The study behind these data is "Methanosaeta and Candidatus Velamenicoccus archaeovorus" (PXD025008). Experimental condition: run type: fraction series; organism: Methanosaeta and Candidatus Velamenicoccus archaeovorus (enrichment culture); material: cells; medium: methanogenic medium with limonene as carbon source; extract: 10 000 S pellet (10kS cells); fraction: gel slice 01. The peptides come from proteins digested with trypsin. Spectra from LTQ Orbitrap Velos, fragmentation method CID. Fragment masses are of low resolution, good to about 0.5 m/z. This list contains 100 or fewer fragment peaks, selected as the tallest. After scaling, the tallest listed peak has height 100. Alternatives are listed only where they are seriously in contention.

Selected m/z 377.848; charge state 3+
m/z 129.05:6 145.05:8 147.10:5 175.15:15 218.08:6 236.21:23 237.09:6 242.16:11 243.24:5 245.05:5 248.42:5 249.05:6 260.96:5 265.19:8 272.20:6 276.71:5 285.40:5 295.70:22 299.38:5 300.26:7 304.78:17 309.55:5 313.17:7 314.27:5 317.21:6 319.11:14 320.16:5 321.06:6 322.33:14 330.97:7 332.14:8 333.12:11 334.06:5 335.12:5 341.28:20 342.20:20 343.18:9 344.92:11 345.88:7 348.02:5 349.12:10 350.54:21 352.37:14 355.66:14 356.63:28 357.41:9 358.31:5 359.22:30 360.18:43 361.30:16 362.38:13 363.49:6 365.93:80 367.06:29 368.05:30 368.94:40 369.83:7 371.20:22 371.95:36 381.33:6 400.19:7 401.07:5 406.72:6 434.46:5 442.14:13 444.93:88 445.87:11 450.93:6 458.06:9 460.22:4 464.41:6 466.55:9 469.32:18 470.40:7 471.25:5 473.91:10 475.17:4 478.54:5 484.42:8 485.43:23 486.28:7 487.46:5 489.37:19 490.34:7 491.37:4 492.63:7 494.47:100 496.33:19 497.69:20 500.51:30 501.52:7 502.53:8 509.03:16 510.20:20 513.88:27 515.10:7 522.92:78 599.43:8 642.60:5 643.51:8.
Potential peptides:
* SGSKEFDYAK, probability 0.99
Modifications: none
Elemental formula: C50H74N12O18
Calculated mass: 1130.5244 Da
Share of listed intensity explained: 26%
Backbone bonds with an ion: 8 of 9
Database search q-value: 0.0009
Precursor neutral mass: 1130.522 Da
Stretches of unproven order: S3-K4
Peak labels: 147.10 is y1; 381.33 is y3; 496.33 is y4; 643.51 is y5; 322.33 is y5++; 494.47 is y8++; 522.92 is y9++; 145.05 is b2; 360.18 is b4; 489.37 is b5; 458.06 is b8++; 342.20 is b4-H2O; 371.95 is precursor-H2O+++; 490.34 is b5 13C